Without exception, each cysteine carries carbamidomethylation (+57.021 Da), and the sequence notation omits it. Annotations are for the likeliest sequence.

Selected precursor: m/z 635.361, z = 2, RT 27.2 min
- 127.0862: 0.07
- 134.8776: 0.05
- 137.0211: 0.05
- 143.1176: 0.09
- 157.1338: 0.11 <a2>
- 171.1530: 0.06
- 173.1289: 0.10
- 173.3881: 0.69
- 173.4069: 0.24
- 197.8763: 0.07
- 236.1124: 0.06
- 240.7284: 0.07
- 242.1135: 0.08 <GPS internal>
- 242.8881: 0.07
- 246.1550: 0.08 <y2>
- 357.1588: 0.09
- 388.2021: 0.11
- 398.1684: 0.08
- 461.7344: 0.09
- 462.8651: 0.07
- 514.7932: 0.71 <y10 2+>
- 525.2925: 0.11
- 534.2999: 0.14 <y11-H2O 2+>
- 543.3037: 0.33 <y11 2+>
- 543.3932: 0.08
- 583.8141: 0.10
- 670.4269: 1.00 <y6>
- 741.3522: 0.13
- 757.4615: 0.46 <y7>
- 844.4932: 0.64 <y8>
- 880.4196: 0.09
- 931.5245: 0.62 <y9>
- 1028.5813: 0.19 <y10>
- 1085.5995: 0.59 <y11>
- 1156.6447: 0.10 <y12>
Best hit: LAGPSSSPTLLAR
Certainty: near certain, 99%
PTMs: none; Chemical formula: C55H96N16O18; Theoretical neutral mass: 1268.7089 Da; Taxon: Ferrimicrobium acidiphilum; Measured neutral mass: 1268.707 Da; Stretches of unproven order: P8-L11, A12-R13

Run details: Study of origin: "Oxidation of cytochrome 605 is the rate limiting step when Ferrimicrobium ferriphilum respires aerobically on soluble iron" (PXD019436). Taxonomy: Ferrimicrobium acidiphilum DSM 19497. Experimental condition: run type: fraction series; strain: DSM 19497; material: cells; fraction: basic reverse phase fraction 09. Proteolysis was carried out with trypsin. Instrument: Orbitrap Fusion; fragmentation: HCD.